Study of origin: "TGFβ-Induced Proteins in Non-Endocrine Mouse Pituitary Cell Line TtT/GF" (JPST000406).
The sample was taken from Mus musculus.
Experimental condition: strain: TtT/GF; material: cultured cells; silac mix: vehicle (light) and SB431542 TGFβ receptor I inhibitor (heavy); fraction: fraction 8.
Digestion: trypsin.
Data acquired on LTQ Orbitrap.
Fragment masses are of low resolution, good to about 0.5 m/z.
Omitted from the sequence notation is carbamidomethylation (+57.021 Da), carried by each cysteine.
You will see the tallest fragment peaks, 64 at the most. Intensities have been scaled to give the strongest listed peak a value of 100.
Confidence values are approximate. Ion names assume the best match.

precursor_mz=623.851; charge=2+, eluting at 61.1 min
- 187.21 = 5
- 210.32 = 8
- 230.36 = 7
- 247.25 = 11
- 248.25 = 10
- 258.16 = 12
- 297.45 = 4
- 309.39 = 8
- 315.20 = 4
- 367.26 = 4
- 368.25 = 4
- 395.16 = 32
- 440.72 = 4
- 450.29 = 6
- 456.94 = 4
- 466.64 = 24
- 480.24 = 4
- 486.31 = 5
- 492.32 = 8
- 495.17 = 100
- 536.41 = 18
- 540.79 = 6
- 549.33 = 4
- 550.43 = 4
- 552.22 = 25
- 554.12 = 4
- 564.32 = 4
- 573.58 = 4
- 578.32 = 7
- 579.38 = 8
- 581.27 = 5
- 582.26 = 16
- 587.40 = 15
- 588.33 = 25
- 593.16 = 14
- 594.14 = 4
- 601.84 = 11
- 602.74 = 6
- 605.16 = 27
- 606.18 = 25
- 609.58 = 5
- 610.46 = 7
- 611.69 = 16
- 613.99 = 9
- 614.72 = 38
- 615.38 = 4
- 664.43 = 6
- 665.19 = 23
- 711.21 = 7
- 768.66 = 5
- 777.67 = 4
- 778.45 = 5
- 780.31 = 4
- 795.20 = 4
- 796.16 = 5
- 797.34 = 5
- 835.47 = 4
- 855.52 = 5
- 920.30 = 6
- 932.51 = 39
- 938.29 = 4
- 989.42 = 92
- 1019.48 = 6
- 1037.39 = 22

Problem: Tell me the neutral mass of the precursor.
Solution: Take the m/z, subtract 1.00728, multiply what remains by 2, and you get 1245.687 Da.

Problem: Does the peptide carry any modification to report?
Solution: Yes, the peptide is modified: a heavy SILAC label on K13.

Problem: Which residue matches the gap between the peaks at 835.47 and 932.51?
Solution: Between the peaks lies a gap of 97.04, matching proline (P), for which the residue mass is 97.05.

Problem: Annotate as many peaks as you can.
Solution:
536.41,y6
665.19,y7
778.45,y8
835.47,y9
932.51,y10
466.64,y10(2+)
989.42,y11
495.17,y11(2+)
588.33,y12(2+)
258.16,b2
315.20,b3
582.26,b6
711.21,b7
938.29,b10
1037.39,b11
564.32,b6-18
920.30,b10-18
1019.48,b11-18
797.34,a9
614.72,p-18(2+)

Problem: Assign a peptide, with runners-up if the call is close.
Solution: AWGPGLEGGIVGK[Label:13C(6)]
Match probability: 99%
Close rivals: none in contention

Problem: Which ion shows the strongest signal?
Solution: The peak at m/z 495.17 belongs to y11(2+), i.e. the last 11 residues (GPGLEGGIVGK), charge 2+.

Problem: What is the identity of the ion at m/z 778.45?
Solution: The ion y8 gives the peak at m/z 778.45; it corresponds to the last 8 residues (LEGGIVGK), charge 1+.